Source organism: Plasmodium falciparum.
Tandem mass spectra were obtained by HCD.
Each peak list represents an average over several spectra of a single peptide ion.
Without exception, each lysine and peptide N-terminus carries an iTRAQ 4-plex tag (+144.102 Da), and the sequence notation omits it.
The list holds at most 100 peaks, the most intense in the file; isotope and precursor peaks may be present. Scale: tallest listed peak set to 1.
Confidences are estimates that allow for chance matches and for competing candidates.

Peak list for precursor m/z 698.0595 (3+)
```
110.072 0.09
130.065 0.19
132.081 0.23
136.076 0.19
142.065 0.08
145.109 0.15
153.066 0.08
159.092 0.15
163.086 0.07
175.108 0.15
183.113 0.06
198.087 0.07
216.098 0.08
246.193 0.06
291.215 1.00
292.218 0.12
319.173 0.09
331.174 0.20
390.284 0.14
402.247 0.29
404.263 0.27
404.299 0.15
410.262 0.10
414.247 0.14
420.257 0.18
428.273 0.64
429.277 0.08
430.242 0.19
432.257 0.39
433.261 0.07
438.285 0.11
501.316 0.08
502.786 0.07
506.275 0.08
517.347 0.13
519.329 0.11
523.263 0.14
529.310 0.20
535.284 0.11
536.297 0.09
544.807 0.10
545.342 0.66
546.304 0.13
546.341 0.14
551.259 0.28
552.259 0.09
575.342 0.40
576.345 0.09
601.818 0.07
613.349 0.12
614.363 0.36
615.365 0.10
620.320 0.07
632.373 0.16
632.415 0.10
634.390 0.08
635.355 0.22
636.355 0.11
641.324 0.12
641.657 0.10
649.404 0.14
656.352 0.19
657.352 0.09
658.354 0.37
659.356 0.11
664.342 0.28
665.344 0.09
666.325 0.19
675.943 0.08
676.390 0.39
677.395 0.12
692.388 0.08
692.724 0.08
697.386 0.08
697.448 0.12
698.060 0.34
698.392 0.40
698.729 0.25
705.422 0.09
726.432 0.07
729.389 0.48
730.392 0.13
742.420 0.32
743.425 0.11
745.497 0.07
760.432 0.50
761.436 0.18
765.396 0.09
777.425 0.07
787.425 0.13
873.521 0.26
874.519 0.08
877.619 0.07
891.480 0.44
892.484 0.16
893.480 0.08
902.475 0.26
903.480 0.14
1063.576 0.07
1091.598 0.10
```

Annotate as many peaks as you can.
y1 +K (291.215), y2 +H (428.273), y3 +F (575.342), y4 +T (676.390), y6 +SQ (891.480), y7++ +L (502.786), y8 +S (1091.598), y8++ (546.304), b2 +SS (319.173), b3 +L (432.257), b4 +L (545.342), b5 +S (632.373), b6 +Q (760.432), b7 +L (873.521), y2-H2O (410.262), y5-NH3 (787.425), y9-NH3++ (601.818), b3-H2O (414.247), b5-H2O (614.363), b6-H2O (742.420), a3 (404.263), a4 (517.347), prec-NH3+++ (692.388), prec+++ (698.060), int(SQ-H2O) (198.087), int(SQ) (216.098), H immonium (110.072), tag ion (145.109), y1 isotope (292.218), y2 isotope (429.277), b3 isotope (433.261), b4 isotope (546.341), y3 isotope (576.345), b5-H2O isotope (615.365), y4 isotope (677.395), prec-NH3+++ isotope (692.724), prec+++ isotope (698.392), prec+++ 2nd isotope (698.729), b6-H2O isotope (743.425), b6 isotope (761.436), b7 isotope (874.519), y6 isotope (892.484), y6 2nd isotope (893.480)

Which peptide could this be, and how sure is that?
SSLLSQLQSLSQTFHK
Confidence in the match: 99%

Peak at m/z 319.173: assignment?
The ion at m/z 319.173 is b2, corresponding to the first 2 residues (SS), charge 1+.

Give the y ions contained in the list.
y1, y2, y3, y4, y6, y7 and y8.

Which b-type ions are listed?
b2, b3, b4, b5, b6 and b7.